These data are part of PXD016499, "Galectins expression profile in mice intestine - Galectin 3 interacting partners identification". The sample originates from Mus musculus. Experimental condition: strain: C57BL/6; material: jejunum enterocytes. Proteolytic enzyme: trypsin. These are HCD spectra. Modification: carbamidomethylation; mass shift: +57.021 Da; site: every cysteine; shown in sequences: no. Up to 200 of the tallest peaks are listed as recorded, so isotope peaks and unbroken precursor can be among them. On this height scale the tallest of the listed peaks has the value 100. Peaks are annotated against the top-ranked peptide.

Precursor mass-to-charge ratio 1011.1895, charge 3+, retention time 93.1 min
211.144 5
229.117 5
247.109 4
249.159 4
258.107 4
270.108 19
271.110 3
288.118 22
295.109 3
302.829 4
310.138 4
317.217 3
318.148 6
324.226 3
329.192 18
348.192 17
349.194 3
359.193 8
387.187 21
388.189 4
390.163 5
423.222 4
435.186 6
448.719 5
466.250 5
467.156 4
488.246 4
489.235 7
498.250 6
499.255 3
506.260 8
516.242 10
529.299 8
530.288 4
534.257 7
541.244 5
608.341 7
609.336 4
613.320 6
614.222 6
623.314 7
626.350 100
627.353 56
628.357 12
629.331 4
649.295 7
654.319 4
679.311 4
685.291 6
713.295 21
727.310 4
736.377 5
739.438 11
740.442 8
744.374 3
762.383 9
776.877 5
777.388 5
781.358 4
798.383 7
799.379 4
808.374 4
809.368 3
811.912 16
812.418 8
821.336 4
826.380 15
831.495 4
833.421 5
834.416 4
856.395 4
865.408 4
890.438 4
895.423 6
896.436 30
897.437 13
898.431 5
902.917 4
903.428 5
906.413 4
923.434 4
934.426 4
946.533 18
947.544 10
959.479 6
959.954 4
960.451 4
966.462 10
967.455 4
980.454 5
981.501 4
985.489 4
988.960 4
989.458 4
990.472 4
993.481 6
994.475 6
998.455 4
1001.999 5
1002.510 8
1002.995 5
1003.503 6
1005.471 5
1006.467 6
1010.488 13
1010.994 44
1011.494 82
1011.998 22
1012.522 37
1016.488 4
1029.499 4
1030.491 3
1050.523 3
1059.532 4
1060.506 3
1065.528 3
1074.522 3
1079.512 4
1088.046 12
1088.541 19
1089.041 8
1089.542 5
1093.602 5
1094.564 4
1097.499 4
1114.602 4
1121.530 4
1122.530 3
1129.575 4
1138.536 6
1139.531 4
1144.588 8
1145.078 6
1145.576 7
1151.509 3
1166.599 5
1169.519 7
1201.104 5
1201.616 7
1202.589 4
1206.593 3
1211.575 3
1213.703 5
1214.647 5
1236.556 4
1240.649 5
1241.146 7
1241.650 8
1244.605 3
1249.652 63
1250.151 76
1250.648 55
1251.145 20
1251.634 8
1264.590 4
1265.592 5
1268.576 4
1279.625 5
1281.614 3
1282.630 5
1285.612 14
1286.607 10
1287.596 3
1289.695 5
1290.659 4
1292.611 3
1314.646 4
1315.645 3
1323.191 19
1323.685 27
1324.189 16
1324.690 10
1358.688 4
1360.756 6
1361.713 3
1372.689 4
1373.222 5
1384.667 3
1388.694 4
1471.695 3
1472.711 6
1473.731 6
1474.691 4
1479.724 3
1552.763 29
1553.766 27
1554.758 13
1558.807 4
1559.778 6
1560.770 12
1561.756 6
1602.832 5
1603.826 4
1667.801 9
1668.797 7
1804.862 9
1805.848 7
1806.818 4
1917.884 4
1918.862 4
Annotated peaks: 270.108 -> b3-H2O, 271.110 -> b3-H2O isotope, 288.118 -> b3, 324.226 -> PLI internal, 329.192 -> y3, 359.193 -> a4, 387.187 -> b4, 388.189 -> b4 isotope, 448.719 -> y8^2+, 466.250 -> y4, 506.260 -> a5, 516.242 -> b5-H2O, 534.257 -> b5, 613.320 -> y5, 776.877 -> y14^2+, 781.358 -> y7-H2O, 896.436 -> y8, 897.437 -> y8 isotope, 902.917 -> y16^2+, 959.479 -> y17^2+, 1050.523 -> y19-H2O^2+, 1059.532 -> y19^2+, 1079.512 -> y20-NH3^2+, 1088.046 -> y20^2+, 1088.541 -> y20^2+ isotope, 1089.041 -> y20^2+ 2nd isotope, 1089.542 -> y20^2+ 3rd isotope, 1114.602 -> b11, 1121.530 -> y10-NH3, 1122.530 -> y10-NH3 isotope, 1138.536 -> y10, 1139.531 -> y10 isotope, 1144.588 -> y21^2+, 1201.104 -> y22^2+, 1240.649 -> y23-H2O^2+, 1241.146 -> y23-H2O^2+ isotope, 1241.650 -> y23-H2O^2+ 2nd isotope, 1249.652 -> y23^2+, 1250.151 -> y23^2+ isotope, 1250.648 -> y23^2+ 2nd isotope, 1251.145 -> y23^2+ 3rd isotope, 1268.576 -> y11-NH3, 1285.612 -> y11, 1286.607 -> y11 isotope, 1314.646 -> y24-NH3^2+, 1323.191 -> y24^2+, 1323.685 -> y24^2+ isotope, 1324.189 -> y24^2+ 2nd isotope, 1324.690 -> y24^2+ 3rd isotope, 1384.667 -> y12, 1552.763 -> y14, 1553.766 -> y14 isotope, 1554.758 -> y14 2nd isotope, 1558.807 -> b15-H2O, 1667.801 -> y15, 1668.797 -> y15 isotope, 1804.862 -> y16
Possible sequences:
1. GTEVFPLIGSILHDPAVFQNPGEFHPGR (99%)
Calculated monoisotopic mass: 3030.5352 Da | Mass error: +3.8 ppm | Matched intensity: 40% | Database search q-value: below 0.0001 | Taxon: Mus musculus | Neutral mass: 3030.547 Da
Likely also present: ALYLSDNDFEILPPDIGK, charge 2, m/z 1010.52; its peaks: 317.217 -> y3, 348.192 -> b3, 529.299 -> y5, 626.350 -> y6, 739.438 -> y7